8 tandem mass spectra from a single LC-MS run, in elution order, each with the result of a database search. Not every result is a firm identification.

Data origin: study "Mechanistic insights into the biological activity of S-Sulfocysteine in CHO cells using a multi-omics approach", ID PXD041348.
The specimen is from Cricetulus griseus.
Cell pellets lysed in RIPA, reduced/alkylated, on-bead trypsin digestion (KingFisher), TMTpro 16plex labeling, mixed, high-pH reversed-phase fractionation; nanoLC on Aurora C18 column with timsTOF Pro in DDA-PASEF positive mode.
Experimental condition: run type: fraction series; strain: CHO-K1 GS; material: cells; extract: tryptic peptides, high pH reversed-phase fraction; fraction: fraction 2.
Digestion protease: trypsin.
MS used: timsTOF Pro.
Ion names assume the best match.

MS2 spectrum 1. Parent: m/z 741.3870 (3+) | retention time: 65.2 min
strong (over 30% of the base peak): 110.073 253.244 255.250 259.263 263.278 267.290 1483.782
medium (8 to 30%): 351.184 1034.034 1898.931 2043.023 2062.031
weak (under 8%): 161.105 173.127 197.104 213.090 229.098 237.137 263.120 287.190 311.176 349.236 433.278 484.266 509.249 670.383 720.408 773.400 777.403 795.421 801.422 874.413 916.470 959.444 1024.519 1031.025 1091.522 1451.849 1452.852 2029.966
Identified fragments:
| m/z | ion |
|---|---|
| 670.38 | b3 +[TMTpro]-EHV |
| 801.42 | b4 +M |
| 1024.52 | b12^2 |
| 110.07 | H immonium |
ID: [TMTpro]-EHVMNEIDNNK[TMTpro]DR
Probability: 90%
Monoisotopic mass: 2221.1407 Da
Share of listed intensity explained: 7%
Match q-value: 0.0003

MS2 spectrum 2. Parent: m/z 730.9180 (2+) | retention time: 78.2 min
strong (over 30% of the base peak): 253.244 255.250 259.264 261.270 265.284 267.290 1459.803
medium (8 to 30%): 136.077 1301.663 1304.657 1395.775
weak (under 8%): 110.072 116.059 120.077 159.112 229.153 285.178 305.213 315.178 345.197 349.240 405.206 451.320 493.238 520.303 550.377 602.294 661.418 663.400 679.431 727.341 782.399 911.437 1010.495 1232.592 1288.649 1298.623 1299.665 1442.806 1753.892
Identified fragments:
| m/z | ion |
|---|---|
| 451.32 | y1 +K[TMTpro] |
| 679.43 | y3 +EV |
| 520.30 | b2 +[TMTpro]-SQ |
| 782.40 | b4 +FD |
| 911.44 | b5 +E |
| 1010.50 | b6 +V |
| 661.42 | y3-H2O |
| 305.21 | cleaved tag |
ID: [TMTpro]-SQFDEVK[TMTpro]
Probability: 90%
Monoisotopic mass: 1459.8168 Da
Share of listed intensity explained: 3%
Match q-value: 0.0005

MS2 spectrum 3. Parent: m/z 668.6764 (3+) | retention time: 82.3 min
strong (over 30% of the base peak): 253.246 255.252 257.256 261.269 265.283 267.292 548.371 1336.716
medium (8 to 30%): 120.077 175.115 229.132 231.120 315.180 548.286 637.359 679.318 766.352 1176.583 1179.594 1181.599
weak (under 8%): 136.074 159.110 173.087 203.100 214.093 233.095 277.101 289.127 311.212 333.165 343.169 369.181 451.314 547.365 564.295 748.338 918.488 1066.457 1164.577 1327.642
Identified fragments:
| m/z | ion |
|---|---|
| 451.31 | y1 +K[TMTpro] |
| 548.37 | y2 +P |
| 564.30 | b3 +[TMTpro]-GSD |
| 679.32 | b4 +D |
| 766.35 | b5 +S |
| 748.34 | b5-H2O |
| 1066.46 | b9-H2O |
ID: [TMTpro]-GSDDSSGSSVC[Carbamidomethyl]LPK[TMTpro]
Probability: 90%
Monoisotopic mass: 2003.0127 Da
Share of listed intensity explained: 8%
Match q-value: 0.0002

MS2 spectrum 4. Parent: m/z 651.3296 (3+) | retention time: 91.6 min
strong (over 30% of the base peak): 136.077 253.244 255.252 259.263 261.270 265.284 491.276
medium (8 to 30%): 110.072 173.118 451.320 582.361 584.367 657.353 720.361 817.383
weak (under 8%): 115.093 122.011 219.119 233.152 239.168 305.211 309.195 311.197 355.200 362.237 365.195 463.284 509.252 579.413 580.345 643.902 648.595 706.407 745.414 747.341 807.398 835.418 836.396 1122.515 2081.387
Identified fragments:
| m/z | ion |
|---|---|
| 451.32 | y1 +K[TMTpro] |
| 582.36 | y2 +M |
| 745.41 | y3 +Y |
| 362.24 | b1 +[TMTpro]-G |
| 491.28 | b2 +E |
| 817.38 | b5-H2O |
| 463.28 | a2 |
| 136.08 | Y immonium |
ID: [TMTpro]-GEPC[Carbamidomethyl]SLSGDYMK[TMTpro]
Probability: 90%
Monoisotopic mass: 1950.9676 Da
Share of listed intensity explained: 20%
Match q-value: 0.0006
Source protein: Elongator complex protein 4 (Elp4, A0A9J7JU71)

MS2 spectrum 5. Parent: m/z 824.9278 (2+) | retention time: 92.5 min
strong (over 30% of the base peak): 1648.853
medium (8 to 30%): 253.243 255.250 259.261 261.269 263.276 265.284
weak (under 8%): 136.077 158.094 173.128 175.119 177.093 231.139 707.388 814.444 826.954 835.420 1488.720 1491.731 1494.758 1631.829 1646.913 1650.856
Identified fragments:
| m/z | ion |
|---|---|
| 175.12 | y1 +R |
| 814.44 | y6 |
| 835.42 | b5 |
| 158.09 | y1-NH3 |
| 1648.85 | prec |
| 136.08 | Y immonium |
ID: [TMTpro]-GTQEDSLLYYR
Probability: 60%
Also possible: something else (prob. 40%)

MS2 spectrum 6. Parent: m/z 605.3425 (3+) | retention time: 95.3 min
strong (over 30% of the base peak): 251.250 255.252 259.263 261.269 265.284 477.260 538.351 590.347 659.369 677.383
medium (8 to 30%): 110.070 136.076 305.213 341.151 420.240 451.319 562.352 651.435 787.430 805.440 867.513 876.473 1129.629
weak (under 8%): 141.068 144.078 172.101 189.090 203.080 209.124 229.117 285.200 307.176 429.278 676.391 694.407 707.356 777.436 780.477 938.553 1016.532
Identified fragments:
| m/z | ion |
|---|---|
| 451.32 | y1 +K[TMTpro] |
| 538.35 | y2 +S |
| 651.44 | y3 +I |
| 780.48 | y4 +E |
| 867.51 | y5 +S |
| 938.55 | y6 +A |
| 420.24 | b1 +[TMTpro]-D |
| 477.26 | b2 +G |
| 590.35 | b3 +I |
| 677.38 | b4 +S |
| 805.44 | b5 +Q |
| 876.47 | b6 +A |
| 659.37 | b4-H2O |
| 787.43 | b5-H2O |
| 1016.53 | b8-H2O |
| 562.35 | a3 |
| 777.44 | a5 |
| 305.21 | cleaved tag |
ID: [TMTpro]-DGISQAASEISK[TMTpro]
Probability: 99%
Monoisotopic mass: 1813.0078 Da
Share of listed intensity explained: 42%
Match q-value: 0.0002

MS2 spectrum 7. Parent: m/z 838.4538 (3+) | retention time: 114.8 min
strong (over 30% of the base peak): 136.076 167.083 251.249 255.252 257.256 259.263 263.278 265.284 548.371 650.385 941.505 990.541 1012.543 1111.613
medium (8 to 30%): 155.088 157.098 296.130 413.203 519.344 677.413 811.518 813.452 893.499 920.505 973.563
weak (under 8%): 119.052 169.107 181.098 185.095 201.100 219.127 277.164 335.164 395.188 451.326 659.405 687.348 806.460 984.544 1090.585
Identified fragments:
| m/z | ion |
|---|---|
| 548.37 | y2 +PK[TMTpro] |
| 677.41 | y3 +E |
| 806.46 | y4 +E |
| 990.54 | y6 +PS |
| 519.34 | b2 +[TMTpro]-TI |
| 650.39 | b3 +M |
| 813.45 | b4 +Y |
| 941.51 | b5 +Q |
| 1012.54 | b6 +A |
| 1111.61 | b7 +V |
| 659.41 | y3-H2O |
| 984.54 | a6 |
| 413.20 | int VPSE |
| 136.08 | Y immonium |
ID: [TMTpro]-TIMYQAVPSEVPSEEPK[TMTpro]
Probability: 99%
Monoisotopic mass: 2512.3380 Da
Share of listed intensity explained: 44%
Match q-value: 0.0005

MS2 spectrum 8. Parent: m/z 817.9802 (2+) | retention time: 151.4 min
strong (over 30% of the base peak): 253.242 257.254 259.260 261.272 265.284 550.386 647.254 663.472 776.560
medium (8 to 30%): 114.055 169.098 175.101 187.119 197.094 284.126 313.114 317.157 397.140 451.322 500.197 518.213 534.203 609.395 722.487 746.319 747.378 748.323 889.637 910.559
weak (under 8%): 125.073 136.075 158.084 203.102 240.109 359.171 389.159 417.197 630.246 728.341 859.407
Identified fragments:
| m/z | ion |
|---|---|
| 451.32 | y1 +K[TMTpro] |
| 550.39 | y2 +V |
| 663.47 | y3 +I |
| 776.56 | y4 +L |
| 889.64 | y5 +L |
| 114.06 | b1 +[Acetyl]-A |
| 389.16 | b4 +TSS |
| 518.21 | b5 +E |
| 647.25 | b6 +E |
| 746.32 | b7 +V |
| 859.41 | b8 +L |
| 197.09 | b2-H2O |
| 284.13 | b3-H2O |
| 500.20 | b5-H2O |
ID: [Acetyl]-ATSSEEVLLIVK[TMTpro]
Probability: 99%
Monoisotopic mass: 1633.9463 Da
Share of listed intensity explained: 36%
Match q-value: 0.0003